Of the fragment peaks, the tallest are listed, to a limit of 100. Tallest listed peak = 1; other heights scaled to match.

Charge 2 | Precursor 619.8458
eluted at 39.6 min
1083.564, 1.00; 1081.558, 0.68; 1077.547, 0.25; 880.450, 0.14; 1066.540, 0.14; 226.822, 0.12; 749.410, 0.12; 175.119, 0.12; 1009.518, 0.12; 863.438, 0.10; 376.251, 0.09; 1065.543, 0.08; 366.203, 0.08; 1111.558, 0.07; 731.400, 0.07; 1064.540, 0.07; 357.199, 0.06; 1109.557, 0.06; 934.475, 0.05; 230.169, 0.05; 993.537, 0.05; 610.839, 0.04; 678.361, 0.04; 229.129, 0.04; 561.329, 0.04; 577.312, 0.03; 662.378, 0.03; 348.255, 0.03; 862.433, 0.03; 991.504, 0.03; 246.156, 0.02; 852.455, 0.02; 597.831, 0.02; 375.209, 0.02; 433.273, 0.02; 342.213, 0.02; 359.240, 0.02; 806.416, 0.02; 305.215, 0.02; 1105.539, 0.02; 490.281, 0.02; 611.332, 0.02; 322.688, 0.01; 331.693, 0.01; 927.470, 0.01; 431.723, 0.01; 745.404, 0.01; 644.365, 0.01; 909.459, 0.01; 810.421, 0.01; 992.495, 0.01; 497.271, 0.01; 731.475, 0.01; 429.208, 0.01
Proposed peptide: (+304.21)-AGQTSMIAR (almost certain)
Monoisotopic mass: 1237.6773 Da; Precursor mass error: -0.2 ppm; Backbone bonds with an ion: 8 of 8; Observed mass: 1237.677 Da; Order not shown by the fragments: none
Assignments: 175.12 [y1+], 246.16 [y2+], 359.24 [y3+], 490.28 [y4+], 577.31 [y5+], 678.36 [y6+], 806.42 [y7+], 863.44 [y8+], 376.25 [b1+], 433.27 [b2+], 561.33 [b3+], 662.38 [b4+], 749.41 [b5+], 880.45 [b6+], 993.54 [b7+], 229.13 [y2-NH3+], 342.21 [y3-NH3+], 644.37 [b4-H2O+], 731.40 [b5-H2O+], 862.43 [b6-H2O+], 348.26 [a1+], 852.46 [a6+], 610.84 [parent-H2O++], 611.33 [parent-NH3++], 305.22 [tag ion]

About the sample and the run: Digestion enzyme: trypsin. Spectrometer: Orbitrap Fusion Lumos.